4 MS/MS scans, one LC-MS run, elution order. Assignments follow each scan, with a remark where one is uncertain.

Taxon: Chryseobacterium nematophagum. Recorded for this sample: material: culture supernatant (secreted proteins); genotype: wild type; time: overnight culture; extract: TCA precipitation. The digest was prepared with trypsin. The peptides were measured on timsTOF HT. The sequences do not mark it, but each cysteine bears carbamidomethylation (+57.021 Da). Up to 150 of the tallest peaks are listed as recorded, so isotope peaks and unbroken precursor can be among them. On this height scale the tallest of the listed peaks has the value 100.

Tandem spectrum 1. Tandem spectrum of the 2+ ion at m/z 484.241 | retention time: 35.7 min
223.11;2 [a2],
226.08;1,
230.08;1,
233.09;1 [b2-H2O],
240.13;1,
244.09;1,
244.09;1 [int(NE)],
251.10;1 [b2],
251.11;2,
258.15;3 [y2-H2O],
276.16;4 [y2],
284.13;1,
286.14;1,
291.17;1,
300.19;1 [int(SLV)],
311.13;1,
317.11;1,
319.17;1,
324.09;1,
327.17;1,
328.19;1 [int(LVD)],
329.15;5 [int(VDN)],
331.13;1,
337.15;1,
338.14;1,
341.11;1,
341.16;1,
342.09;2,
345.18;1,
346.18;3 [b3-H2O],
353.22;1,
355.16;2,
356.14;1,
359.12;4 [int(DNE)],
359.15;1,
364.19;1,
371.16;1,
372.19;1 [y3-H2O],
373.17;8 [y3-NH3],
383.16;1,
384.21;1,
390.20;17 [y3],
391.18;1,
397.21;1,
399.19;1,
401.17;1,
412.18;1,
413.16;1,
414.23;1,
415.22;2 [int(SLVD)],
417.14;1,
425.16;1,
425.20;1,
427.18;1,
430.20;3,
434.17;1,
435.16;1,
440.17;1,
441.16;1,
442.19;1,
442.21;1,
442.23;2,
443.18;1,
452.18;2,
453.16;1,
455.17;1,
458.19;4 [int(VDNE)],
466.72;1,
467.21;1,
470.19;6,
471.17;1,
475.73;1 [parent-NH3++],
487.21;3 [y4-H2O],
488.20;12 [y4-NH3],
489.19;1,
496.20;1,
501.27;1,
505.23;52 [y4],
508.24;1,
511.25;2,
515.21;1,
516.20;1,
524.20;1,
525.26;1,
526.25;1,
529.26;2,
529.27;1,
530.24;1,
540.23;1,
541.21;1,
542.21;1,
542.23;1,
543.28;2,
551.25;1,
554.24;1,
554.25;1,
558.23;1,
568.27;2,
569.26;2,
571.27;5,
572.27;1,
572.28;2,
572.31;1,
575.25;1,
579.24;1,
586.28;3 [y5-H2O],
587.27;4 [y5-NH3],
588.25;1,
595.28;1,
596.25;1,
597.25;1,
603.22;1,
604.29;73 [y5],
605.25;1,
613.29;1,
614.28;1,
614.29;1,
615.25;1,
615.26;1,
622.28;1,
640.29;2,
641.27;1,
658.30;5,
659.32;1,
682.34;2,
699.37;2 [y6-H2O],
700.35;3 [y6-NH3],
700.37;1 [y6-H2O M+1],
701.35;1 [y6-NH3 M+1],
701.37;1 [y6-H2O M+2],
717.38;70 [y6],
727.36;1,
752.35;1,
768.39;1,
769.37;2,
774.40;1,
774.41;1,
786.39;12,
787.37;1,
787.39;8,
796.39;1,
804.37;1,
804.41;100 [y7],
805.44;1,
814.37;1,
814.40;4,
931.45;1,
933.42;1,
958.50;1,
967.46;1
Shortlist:
  YSLVDNEK	firm
Modifications: none
Bonds covered: 6 of 7
Neutral mass: 966.467 Da
Termini: one end was not made by the enzyme

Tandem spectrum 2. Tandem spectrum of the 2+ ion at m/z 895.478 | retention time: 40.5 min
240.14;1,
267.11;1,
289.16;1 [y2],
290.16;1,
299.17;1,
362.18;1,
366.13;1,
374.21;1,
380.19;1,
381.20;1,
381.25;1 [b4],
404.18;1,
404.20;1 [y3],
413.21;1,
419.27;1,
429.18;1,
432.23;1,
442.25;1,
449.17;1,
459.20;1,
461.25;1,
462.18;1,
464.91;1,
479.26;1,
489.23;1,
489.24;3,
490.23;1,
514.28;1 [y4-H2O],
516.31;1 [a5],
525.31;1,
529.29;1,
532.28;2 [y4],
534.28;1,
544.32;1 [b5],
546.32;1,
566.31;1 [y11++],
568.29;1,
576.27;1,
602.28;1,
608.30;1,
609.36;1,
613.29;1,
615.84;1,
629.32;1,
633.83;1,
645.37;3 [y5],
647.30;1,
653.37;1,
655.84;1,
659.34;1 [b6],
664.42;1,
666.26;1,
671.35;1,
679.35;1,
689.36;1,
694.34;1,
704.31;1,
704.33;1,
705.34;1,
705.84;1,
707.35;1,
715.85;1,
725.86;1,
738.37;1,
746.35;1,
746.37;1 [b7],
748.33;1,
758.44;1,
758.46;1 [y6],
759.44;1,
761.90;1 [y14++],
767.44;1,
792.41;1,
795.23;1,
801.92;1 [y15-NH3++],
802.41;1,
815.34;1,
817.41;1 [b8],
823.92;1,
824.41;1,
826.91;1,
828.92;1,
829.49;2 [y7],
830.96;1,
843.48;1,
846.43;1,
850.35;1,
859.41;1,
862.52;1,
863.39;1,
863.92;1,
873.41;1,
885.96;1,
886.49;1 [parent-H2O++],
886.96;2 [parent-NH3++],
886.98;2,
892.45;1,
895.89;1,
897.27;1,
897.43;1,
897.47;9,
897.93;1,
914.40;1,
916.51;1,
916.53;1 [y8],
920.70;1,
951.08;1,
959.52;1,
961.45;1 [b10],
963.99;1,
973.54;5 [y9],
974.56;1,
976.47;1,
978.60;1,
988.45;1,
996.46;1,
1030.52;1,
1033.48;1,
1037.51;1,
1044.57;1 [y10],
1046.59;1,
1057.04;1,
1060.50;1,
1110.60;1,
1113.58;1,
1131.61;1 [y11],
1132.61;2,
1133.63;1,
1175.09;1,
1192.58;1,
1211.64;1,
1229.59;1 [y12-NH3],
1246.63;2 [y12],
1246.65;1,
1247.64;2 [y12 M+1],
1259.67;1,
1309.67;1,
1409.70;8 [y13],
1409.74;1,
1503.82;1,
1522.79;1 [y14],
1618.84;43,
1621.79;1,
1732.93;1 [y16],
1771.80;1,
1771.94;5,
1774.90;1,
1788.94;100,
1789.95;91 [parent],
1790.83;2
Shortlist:
  GIPIYN[+0.9840]SAGSALIKDNR	tentative
Neutral mass: 1788.941 Da

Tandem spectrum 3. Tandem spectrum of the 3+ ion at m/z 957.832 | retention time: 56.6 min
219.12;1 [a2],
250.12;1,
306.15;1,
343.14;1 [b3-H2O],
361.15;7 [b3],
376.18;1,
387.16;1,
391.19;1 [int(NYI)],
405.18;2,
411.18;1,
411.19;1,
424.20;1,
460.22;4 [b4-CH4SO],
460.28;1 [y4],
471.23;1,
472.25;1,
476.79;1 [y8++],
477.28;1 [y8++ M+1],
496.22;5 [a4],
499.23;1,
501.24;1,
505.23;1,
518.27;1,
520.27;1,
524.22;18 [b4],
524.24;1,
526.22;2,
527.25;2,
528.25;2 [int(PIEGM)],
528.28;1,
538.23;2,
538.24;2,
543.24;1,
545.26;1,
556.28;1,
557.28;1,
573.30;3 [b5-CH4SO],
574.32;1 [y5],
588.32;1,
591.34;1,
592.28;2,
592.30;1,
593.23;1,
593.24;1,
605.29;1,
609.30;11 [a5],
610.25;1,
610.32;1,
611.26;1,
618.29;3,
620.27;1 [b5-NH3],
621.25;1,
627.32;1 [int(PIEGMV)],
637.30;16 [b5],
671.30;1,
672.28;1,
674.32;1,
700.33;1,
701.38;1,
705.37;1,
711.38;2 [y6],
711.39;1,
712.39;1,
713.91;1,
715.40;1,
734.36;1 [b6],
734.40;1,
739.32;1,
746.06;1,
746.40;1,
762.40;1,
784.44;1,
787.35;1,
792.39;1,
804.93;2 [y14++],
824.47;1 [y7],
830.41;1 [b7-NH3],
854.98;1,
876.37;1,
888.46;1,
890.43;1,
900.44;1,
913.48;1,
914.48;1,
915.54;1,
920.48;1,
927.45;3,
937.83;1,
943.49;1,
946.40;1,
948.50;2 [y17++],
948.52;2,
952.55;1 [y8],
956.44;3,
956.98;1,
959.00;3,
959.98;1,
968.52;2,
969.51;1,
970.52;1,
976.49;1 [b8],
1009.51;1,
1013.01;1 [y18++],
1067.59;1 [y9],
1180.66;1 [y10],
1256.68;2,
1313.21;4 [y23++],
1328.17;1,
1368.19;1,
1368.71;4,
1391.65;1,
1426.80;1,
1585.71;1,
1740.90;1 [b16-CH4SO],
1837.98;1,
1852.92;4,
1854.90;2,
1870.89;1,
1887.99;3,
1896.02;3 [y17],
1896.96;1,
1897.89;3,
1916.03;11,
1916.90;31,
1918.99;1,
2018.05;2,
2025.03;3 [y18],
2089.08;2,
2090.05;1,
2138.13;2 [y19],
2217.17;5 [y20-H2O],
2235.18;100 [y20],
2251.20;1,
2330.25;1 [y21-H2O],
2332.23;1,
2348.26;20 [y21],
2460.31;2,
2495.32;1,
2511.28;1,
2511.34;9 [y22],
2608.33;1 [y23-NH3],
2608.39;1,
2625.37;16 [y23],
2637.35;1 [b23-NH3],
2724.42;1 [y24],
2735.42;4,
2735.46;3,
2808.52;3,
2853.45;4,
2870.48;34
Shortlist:
  M[+15.9949]VNYIPIEGMVSQNVLN[+0.9840]KIHNIQ[+0.9840]AK	tentative
  M[+15.9949]VNYIPIEGMVSQNVLN[+0.9840]KIHN[+0.9840]IQAK	speculative
Same sequence; the site is what is uncertain.
Neutral mass: 2870.474 Da

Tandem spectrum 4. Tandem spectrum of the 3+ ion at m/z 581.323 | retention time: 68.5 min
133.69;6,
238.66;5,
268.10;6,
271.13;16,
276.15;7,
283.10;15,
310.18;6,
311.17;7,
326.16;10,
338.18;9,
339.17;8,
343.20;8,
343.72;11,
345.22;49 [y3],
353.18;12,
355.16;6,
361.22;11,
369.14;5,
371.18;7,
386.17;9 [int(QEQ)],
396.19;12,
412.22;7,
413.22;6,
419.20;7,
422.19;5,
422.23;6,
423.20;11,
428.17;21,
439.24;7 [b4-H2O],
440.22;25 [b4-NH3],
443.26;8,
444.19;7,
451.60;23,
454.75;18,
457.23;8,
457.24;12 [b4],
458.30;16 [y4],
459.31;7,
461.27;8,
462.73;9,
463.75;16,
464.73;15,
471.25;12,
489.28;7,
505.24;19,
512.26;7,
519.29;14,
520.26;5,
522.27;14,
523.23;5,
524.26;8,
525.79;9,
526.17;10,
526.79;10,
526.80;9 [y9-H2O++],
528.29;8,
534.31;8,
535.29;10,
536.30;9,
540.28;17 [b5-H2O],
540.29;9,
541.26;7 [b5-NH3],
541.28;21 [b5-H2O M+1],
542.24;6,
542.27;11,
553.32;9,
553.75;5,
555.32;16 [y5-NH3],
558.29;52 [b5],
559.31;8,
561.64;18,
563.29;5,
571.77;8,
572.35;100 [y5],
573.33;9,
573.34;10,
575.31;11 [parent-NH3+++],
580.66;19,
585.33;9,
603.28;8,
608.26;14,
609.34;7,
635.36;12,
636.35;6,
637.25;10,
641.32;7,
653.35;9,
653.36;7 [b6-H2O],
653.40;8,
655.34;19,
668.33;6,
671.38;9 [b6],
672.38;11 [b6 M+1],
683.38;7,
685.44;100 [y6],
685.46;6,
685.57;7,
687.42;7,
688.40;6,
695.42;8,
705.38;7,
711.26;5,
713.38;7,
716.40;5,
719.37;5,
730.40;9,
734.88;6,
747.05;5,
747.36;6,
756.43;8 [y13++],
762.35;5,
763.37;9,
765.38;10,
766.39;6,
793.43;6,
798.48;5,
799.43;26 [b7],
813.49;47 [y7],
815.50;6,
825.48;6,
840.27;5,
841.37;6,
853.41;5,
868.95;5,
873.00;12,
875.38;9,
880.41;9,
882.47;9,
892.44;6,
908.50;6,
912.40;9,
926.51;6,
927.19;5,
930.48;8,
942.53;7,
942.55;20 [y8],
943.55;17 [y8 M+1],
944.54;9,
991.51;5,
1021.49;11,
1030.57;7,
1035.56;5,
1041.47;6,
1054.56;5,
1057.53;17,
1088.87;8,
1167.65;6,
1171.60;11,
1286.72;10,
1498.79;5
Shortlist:
  TQNLTIQEQLNIGIR picked at isotope +1	fair
  TQNLTIQ[+0.9840]EQLNIGIR	speculative
Either deamidation, or the instrument picked a heavier isotope.
Neutral mass: 1740.947 Da (M+1 peak)